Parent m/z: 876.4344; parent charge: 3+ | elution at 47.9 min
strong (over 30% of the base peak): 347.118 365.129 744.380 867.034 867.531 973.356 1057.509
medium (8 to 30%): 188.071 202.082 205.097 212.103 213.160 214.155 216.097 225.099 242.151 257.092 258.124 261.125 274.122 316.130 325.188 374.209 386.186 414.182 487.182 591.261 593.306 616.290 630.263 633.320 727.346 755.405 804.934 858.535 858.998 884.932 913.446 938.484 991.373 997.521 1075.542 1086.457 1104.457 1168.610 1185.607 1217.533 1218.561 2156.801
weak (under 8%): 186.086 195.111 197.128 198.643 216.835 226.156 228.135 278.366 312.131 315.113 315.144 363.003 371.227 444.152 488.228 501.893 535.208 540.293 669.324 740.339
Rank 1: RMEAAGKPTDKPNLVC(+57.02)GPVQIC(+57.02)W [0.99]
Mods: carbamidomethylation on C16 and carbamidomethylation on C22 | Theoretical neutral mass: 2626.2818 Da | Error: -0.2 ppm | Intensity explained: 35% | Bonds covered: 12 of 22 | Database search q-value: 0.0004
Fragment matches:
- 365.129: y2
- 744.380: b7
- 347.118: y2-18
- 1057.509: b10
- 325.188: internal PNL
- 616.290: b6
- 1185.607: b11
- 913.446: b17^2
- 1075.542: b20^2
- 205.097: y1
- 804.934: b15^2
- 727.346: b7-17
- 884.932: b16^2
- 633.320: b12-17^2
- 414.182: internal VC(+57.02)GP
- 755.405: b14^2
- 593.306: b11^2
- 315.113: internal C(+57.02)GP
- 488.228: b4

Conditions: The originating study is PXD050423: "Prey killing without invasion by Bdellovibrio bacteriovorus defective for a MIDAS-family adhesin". Experimental condition: organism: Escherichia coli prey with Bdellovibrio bacteriovorus predator; strain: B. bacteriovorus HD100 Δbd0875 on E. coli S17-1; material: empty bdelloplasts enriched by Percoll gradient; genotype: predator deletion of bd0875 (MIDAS adhesin). The digestion used trypsin. Acquired on Q Exactive with HCD.